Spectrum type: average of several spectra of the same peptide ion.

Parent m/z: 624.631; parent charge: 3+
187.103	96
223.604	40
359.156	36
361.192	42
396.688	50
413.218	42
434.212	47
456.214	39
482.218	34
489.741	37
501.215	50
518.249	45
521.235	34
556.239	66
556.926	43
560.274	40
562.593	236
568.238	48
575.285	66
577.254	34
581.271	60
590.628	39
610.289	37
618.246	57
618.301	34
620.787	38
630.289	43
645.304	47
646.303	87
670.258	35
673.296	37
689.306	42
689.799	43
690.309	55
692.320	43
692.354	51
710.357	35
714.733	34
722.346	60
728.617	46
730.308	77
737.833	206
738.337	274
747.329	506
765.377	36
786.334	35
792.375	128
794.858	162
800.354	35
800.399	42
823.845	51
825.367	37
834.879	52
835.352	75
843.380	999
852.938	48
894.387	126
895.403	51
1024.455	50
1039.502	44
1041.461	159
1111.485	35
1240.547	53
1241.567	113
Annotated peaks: 575.285: y5+; 690.309: y6+; 747.329: y7+; 894.387: y8+; 1041.461: y9+; 521.235: y9++; 1240.547: y11+; 620.787: y11++; 689.306: y12++; 737.833: y13++; 794.858: y14++; 843.380: y15++; 562.593: y15+++; 187.103: b2+; 489.741: b9++; 792.375: b15++; 673.296: y6-NH3+; 730.308: y7-NH3+; 1024.455: y9-NH3+; 786.334: y14-NH3++; 834.879: y15-NH3++; 434.212: int PHAQ; 581.271: int PHAQF; 645.304: int PNPHAQ; 689.799: y12++ isotope; 738.337: y13++ isotope; 895.403: y8+ isotope
Best match: SVPNPHAQFFGDSQANR (99%)
Modified residues: none | Intensity explained: 68% | Bonds covered: 11 of 16 | Stretches of unproven order: S1-V2, A7-Q8, S13-A15, N16-R17

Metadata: Source organism: Zea mays. Fragmentation: CID.